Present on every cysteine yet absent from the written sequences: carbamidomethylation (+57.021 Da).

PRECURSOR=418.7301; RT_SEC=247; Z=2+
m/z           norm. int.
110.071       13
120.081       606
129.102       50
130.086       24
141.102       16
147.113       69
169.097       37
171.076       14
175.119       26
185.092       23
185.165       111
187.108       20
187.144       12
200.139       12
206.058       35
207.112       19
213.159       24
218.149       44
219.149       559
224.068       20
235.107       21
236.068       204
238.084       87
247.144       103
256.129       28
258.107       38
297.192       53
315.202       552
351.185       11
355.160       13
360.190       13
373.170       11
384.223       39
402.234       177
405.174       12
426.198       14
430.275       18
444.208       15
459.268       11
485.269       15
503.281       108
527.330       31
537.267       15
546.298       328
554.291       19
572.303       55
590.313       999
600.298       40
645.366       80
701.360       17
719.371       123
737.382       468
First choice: VFSTSPAK
Est. probability: 99%
Molecular formula: C38H61N9O12 | Bonds covered: 7 of 7 | Residues the ladder does not order: none
Identified fragments: 147.113 y1+ | 218.149 y2+ | 315.202 y3+ | 402.234 y4+ | 503.281 y5+ | 590.313 y6+ | 737.382 y7+ | 247.144 b2+ | 129.102 y1-H2O+ | 130.086 y1-NH3+ | 200.139 y2-H2O+ | 297.192 y3-H2O+ | 384.223 y4-H2O+ | 485.269 y5-H2O+ | 572.303 y6-H2O+ | 719.371 y7-H2O+ | 360.190 y7-H2O++ | 219.149 a2+ | 141.102 internal PA-CO | 169.097 internal PA | 185.092 internal SP | 207.112 internal FS-CO | 235.107 internal FS | 256.129 internal SPA | 373.170 internal STSP | 120.081 imm. F

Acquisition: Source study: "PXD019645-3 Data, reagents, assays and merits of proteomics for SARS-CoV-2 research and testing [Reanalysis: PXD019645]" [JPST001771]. The sample: material: cells. Peptides were generated by digestion with trypsin. Acquired on Orbitrap Fusion Lumos.